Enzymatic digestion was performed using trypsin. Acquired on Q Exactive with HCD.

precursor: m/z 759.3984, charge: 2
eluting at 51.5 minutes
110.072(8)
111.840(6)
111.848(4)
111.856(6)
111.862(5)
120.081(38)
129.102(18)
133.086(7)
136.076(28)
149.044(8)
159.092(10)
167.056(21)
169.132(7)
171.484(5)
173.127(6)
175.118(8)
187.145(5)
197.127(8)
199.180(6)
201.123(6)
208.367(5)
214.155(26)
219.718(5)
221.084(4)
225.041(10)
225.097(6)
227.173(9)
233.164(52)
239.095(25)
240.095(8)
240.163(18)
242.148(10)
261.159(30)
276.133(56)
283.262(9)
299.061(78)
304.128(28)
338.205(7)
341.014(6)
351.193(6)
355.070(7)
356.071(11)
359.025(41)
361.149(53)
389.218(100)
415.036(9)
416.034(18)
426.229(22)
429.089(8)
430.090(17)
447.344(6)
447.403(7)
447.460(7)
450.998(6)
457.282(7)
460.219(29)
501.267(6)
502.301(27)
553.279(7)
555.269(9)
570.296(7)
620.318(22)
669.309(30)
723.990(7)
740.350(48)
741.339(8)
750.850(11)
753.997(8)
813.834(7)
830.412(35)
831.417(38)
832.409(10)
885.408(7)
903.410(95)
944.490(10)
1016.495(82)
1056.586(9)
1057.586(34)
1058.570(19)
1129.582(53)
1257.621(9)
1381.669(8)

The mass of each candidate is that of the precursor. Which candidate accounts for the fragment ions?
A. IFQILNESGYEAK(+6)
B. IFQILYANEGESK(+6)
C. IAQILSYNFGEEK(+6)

Final answer: B, IFQILYANEGESK(+6). b and y ions matched to peaks: 7 for A, 12 for B and 0 for C.

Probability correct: 0.99
Assignments:
- y2, 240.16
- y4, 426.23
- y5, 555.27
- y6, 669.31
- y7, 740.35
- y8, 903.41
- y9, 1016.50
- y10, 1129.58
- y11, 1257.62
- b2, 261.16
- b3, 389.22
- b4, 502.30
- y3-H2O, 351.19
- y8-H2O, 885.41
- y11-H2O^2, 620.32
- a2, 233.16
- internal IL-CO, 199.18
- internal QI-CO, 214.16
- internal IL, 227.17
- internal QI, 242.15
- internal FQ, 276.13
- imm F, 120.08
- imm Y, 136.08